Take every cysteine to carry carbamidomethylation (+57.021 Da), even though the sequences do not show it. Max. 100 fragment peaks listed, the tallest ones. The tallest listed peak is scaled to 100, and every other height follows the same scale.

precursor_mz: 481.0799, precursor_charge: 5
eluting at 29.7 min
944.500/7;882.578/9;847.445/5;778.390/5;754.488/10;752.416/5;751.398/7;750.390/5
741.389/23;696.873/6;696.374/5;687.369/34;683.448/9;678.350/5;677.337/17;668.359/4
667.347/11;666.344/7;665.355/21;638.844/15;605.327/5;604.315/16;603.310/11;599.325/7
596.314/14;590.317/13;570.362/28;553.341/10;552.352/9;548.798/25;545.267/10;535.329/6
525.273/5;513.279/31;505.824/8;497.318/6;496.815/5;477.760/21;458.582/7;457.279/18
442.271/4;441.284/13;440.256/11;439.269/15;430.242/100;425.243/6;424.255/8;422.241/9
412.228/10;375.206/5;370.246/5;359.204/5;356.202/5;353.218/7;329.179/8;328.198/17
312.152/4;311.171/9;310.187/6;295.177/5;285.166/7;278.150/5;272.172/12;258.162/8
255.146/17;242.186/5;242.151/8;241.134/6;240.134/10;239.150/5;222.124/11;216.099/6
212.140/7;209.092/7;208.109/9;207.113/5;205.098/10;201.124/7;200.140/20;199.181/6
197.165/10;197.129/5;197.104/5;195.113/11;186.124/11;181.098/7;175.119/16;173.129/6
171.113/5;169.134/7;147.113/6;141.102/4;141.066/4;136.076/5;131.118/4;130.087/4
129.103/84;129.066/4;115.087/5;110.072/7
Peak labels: {"y1 +R": 175.12, "y2 +P": 272.17, "y3 +S": 359.20, "y4 +A": 430.24, "y5 +D": 545.27, "y7 +PV": 741.39, "y9^2 +GR": 477.76, "y10^2 +A": 513.28, "y11^2 +A": 548.80, "y12^2 +T": 599.33, "y14^2 +PP": 696.37, "b2 +KL": 242.19, "b3 +Q": 370.25, "b4 +S": 457.28, "b5 +L": 570.36, "b6 +L": 683.45, "b7 +A": 754.49, "b8 +K": 882.58, "b9^2 +Q": 505.82, "y2-NH3": 255.15, "y4-H2O": 412.23, "y4-NH3^2": 207.11, "y12-H2O^2": 590.32, "y13-H2O^2": 638.84, "y14-H2O^2": 687.37, "y15-H2O^2": 751.40, "b3-NH3": 353.22, "b4-H2O": 439.27, "b4-NH3": 440.26, "b5-H2O": 552.35, "b5-NH3": 553.34, "b9-H2O^2": 496.82, "internal AG": 129.07, "internal PV-CO": 169.13, "internal SL-CO": 173.13, "internal PP": 195.11, "internal PV": 197.13, "internal AK": 200.14, "internal SL": 201.12, "internal QS": 216.10, "internal LQ": 242.15, "internal AGR": 285.17, "internal AKQ": 328.20, "internal LAKQ": 441.28, "b9-H2O^2 iso1": 497.32, "y14^2 iso1": 696.87}
Candidate: KLQSLLAKQPPTAAGRPVDASPR - 99%
Molecular formula: C105H181N33O31 | Precursor mass error: +1.2 ppm | Neutral mass: 2400.363 Da | Order not shown by the fragments: K1-L2, G15-R16, P17-V18

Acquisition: The sample was obtained from Homo sapiens. Ions fragmented via HCD.